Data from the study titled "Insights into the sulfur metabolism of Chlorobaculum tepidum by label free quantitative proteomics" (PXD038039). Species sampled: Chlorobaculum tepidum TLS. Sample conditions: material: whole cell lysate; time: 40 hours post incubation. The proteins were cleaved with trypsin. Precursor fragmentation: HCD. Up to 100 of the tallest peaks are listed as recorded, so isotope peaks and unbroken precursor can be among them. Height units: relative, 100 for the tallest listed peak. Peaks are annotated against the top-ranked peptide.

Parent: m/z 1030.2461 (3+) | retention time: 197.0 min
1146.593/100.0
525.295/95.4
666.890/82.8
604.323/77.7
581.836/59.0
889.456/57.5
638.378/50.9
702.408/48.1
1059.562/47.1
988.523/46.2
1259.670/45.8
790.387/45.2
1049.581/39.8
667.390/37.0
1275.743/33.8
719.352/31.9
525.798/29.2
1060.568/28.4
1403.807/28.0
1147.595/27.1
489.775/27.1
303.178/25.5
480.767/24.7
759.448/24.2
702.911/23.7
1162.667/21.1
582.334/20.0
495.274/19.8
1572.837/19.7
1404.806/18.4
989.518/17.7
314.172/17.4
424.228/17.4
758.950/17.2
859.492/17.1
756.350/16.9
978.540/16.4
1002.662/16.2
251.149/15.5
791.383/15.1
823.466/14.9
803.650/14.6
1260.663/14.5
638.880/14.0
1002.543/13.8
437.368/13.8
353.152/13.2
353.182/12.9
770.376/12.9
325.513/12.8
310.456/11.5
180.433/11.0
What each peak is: [(1146.593, "y12"), (525.295, "b10++"), (666.890, "b13++"), (604.323, "y6"), (581.836, "b11++"), (889.456, "y9"), (638.378, "b12++"), (702.408, "b14++"), (1059.562, "y11"), (988.523, "y10"), (1259.670, "y13"), (790.387, "y8"), (1049.581, "b10"), (667.390, "b13++ iso1"), (1275.743, "b12"), (719.352, "y7"), (525.798, "b10++ iso1"), (1060.568, "y11 iso1"), (1403.807, "b14"), (1147.595, "y12 iso1"), (489.775, "b9++"), (303.178, "y3"), (480.767, "b9-H2O++"), (759.448, "b15++ iso1"), (702.911, "b14++ iso1"), (1162.667, "b11"), (582.334, "b11++ iso1"), (495.274, "b4"), (1572.837, "y16"), (1404.806, "b14 iso1"), (989.518, "y10 iso1"), (314.172, "internal AIE"), (424.228, "b8-H2O++"), (758.950, "b15++"), (978.540, "b9"), (251.149, "b2"), (823.466, "b16++"), (1260.663, "y13 iso1"), (638.880, "b12++ iso1")]
First choice: HLIMPATTIALLGAIEALLSAVVADGMIGAR [0.99]
Chemical formula: C138H238N36O39S2 | Theoretical neutral mass: 3087.7188 Da | Matched intensity: 88% | Bonds covered: 19 of 30 | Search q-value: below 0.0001 | Protein match: Sulfate transporter family protein (CT0714, Q8KEH5) | Order taken from the database: H1-L2, I3-M4, P5-I9, A17-L18, G26-I28, G29-R31